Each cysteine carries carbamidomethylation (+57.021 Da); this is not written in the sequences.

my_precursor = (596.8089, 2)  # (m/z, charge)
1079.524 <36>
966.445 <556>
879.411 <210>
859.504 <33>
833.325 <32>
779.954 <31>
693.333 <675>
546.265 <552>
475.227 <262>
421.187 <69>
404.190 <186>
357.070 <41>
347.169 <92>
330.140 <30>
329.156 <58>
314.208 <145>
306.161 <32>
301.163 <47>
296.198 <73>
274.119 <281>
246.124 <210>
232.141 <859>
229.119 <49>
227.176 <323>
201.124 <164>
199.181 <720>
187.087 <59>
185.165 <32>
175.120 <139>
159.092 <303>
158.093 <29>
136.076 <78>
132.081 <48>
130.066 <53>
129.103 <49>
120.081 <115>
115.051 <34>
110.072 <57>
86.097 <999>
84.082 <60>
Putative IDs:
- LLSWFAAGDGR	high
Mods: none | Calculated monoisotopic mass: 1191.6037 Da | Bond coverage: 10 of 10 | From protein: ATP synthase mitochondrial F1 complex assembly factor 1 (FUG_LOCUS472494, A0A2H3GNX0) | Taxon: Gibberella zeae | Residues the ladder does not order: none
Peak labels:
86.097,imm. L/I
120.081,imm. F
158.093,y1-NH3
159.092,imm. W
175.120,y1
199.181,a2
201.124,internal LS
227.176,b2
232.141,y2
246.124,internal SW-CO
274.119,internal SW
296.198,b3-H2O
314.208,b3
329.156,y3-H2O
330.140,y3-NH3
347.169,y3
404.190,y4
421.187,internal SWF
475.227,y5
546.265,y6
693.333,y7
879.411,y8
966.445,y9
1079.524,y10

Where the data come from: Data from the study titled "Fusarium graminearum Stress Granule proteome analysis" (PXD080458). Derived from Fusarium graminearum. The study characterises heat shock-induced stress granule-like structures in the wheat pathogen Fusarium graminearum, using purification followed by RNA-seq and proteomics. Proteins in the stress granule-enriched fraction were compared with whole-cell lysate under heat shock to find putative stress granule components, such as the mRNA export factor FgYra1. Experimental condition: extract: stress granule-enriched fraction. The digesting enzyme was trypsin. MS instrument: Q Exactive.